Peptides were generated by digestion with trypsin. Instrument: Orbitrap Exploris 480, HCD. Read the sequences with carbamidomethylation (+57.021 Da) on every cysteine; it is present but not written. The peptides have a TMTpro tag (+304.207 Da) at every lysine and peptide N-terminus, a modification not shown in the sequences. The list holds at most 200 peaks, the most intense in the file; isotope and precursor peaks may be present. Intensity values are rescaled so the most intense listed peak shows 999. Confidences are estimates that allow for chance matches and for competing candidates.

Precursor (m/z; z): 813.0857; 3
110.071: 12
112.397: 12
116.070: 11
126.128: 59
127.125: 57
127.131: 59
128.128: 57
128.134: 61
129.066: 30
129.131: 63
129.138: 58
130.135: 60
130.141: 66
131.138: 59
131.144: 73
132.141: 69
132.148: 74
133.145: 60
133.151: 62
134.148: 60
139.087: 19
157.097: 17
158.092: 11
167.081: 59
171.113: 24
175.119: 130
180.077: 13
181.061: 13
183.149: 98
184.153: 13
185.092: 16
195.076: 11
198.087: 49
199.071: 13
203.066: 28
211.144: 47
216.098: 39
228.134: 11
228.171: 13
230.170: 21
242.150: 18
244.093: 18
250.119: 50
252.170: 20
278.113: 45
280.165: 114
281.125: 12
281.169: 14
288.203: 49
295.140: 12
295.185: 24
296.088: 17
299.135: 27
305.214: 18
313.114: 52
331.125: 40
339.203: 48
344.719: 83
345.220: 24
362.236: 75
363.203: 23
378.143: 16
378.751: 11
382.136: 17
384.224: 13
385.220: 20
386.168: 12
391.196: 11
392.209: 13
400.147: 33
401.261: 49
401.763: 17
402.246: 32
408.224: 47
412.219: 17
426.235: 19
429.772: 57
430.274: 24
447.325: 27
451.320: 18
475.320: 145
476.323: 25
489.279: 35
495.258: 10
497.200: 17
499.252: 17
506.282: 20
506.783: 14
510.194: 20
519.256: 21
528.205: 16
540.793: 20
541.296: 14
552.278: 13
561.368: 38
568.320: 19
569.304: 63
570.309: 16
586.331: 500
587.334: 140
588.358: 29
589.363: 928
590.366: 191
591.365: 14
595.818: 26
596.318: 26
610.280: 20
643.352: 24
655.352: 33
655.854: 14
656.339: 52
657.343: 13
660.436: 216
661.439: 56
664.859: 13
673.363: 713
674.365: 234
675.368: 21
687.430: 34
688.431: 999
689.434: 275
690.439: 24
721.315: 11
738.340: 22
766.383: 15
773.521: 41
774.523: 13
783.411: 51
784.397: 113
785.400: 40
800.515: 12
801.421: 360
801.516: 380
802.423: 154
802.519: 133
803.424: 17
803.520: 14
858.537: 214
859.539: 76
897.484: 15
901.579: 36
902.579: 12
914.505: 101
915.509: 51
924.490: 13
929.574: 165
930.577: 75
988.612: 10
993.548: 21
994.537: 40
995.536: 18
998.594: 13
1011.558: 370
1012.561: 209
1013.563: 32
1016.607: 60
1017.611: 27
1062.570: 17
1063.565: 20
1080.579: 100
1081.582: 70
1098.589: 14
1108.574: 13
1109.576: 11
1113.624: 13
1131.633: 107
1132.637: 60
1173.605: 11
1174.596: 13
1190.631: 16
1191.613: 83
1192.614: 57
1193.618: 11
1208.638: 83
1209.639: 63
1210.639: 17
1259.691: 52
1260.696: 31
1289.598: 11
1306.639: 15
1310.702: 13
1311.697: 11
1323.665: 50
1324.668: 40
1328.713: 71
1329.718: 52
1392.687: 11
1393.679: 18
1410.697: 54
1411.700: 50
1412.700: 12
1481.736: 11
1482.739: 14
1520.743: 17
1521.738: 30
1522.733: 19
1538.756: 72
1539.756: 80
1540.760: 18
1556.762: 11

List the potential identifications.
GLNVIGASDQS(+79.97)PLQSPSNLR
P(correct): 0.99

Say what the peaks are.
126.128: tag reporter
127.125: tag reporter
127.131: tag reporter
128.128: tag reporter
128.134: tag reporter
129.066: int(GA)
129.131: tag reporter
129.138: tag reporter
130.135: tag reporter
130.141: tag reporter
131.138: tag reporter
131.144: tag reporter
132.141: tag reporter
132.148: tag reporter
133.145: tag reporter
133.151: tag reporter
134.148: tag reporter
157.097: int(SP-CO)
158.092: y1-NH3
167.081: int(SP-H2O)
171.113: int(IG)
175.119: y1
183.149: int(PL-CO)
184.153: int(PL-CO) 13C
185.092: int(SP)
198.087: int(QS-H2O)
203.066: int(SD)
211.144: int(PL)
216.098: int(QS)
228.134: int(LN)
242.150: int(LQ)
244.093: int(DQ)
281.125: int(PSN-H2O)
288.203: y2
299.135: int(PSN)
305.214: whole tag
313.114: int(SDQ-H2O)
331.125: int(SDQ)
339.203: int(PLQ)
362.236: b1
378.143: int(S(+79.97)PL)
384.224: int(NVIG)
385.220: y3-NH3
386.168: int(SPSN)
392.209: y7-H2O^2+
402.246: y3
412.219: int(PSNL)
426.235: int(PLQS)
447.325: a2
475.320: b2
476.323: b2 13C
489.279: y4
506.282: y9^2+
506.783: y9^2+ 13C
540.793: y10-H3PO4^2+
541.296: y10-H3PO4^2+ 13C
561.368: a3
568.320: y5-H2O
569.304: y5-NH3
570.309: y5-NH3 13C
586.331: y5
587.334: y5 13C
589.363: b3
590.366: b3 13C
591.365: b3 13C2
655.352: y6-H2O
656.339: y6-NH3
657.343: y6-NH3 13C
660.436: a4
661.439: a4 13C
673.363: y6
674.365: y6 13C
675.368: y6 13C2
688.431: b4
689.434: b4 13C
690.439: b4 13C2
773.521: a5
774.523: a5 13C
783.411: y7-H2O
784.397: y7-NH3
785.400: y7-NH3 13C
801.421: y7
801.516: b5
802.423: y7 13C
802.519: b5 13C
803.424: y7 13C2
803.520: b5 13C2
858.537: b6
859.539: b6 13C
897.484: y8-NH3
901.579: a7
902.579: a7 13C
914.505: y8
915.509: y8 13C
929.574: b7
930.577: b7 13C
988.612: a8
993.548: y9-H2O
994.537: y9-NH3
995.536: y9-NH3 13C
998.594: b8-H2O
1011.558: y9
1012.561: y9 13C
1013.563: y9 13C2
1016.607: b8
1017.611: b8 13C
1080.579: y10-H3PO4
1081.582: y10-H3PO4 13C
1113.624: b9-H2O
1131.633: b9
1132.637: b9 13C
1208.638: y11-H3PO4
1209.639: y11-H3PO4 13C
1210.639: y11-H3PO4 13C2
1259.691: b10
1260.696: b10 13C
1289.598: y11-NH3
1323.665: y12-H3PO4
1324.668: y12-H3PO4 13C
1328.713: b11-H3PO4
1329.718: b11-H3PO4 13C
1410.697: y13-H3PO4
1411.700: y13-H3PO4 13C
1412.700: y13-H3PO4 13C2
1481.736: y14-H3PO4
1482.739: y14-H3PO4 13C
1538.756: y15-H3PO4
1539.756: y15-H3PO4 13C
1540.760: y15-H3PO4 13C2

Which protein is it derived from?
Pleckstrin homology domain-containing family A member 5 (PLEKHA5, Q9HAU0), residues 923 to 942.